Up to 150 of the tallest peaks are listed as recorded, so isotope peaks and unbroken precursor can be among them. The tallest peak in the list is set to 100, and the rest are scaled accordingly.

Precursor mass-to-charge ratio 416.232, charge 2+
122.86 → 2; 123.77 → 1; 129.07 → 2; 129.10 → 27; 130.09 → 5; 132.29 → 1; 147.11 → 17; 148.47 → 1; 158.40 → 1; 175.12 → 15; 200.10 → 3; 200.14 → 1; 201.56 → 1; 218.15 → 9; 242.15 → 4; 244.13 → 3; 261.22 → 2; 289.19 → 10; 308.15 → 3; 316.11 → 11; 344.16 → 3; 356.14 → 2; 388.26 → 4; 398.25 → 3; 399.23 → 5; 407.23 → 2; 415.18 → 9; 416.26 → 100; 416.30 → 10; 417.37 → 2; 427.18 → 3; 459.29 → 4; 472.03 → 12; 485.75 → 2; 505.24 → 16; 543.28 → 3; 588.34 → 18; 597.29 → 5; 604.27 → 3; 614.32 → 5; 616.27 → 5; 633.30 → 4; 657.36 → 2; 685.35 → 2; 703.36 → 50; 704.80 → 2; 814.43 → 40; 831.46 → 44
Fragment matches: y1 +K 147.11, y2 +A 218.15, y3 +A 289.19, y4 +V 388.26, y5 +A 459.29, y6 +E 588.34, y7 +D 703.36, b2 +KD 244.13, b5 +EAV 543.28, b6 +A 614.32, b7 +A 685.35, y1-H2O 129.10, y1-NH3 130.09, y2-H2O 200.14, b3-NH3 356.14, b4-NH3 427.18, b6-NH3 597.29, a7 657.36, p-H2O^2 407.23, p 831.46, int(AVA) 242.15, int(DEA) 316.11, int(DEAV) 415.18
Sequences that fit:
  KDEAVAAK [firm]
Modified residues: none
Chemical formula: C35H62N10O13
Calculated mass: 830.4498 Da
Matched intensity: 50%
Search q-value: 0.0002
Precursor neutral mass: 830.449 Da
Order not fixed by the main ion series: none

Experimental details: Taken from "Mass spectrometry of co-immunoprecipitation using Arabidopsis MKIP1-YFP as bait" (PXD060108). Source organism: Arabidopsis thaliana. Conditions of this sample: strain: Col-0; extract: anti-YFP co-immunoprecipitate. The peptides result from digestion with trypsin. Measured on Q Exactive. Note that fragments of known charge are reported as if singly charged.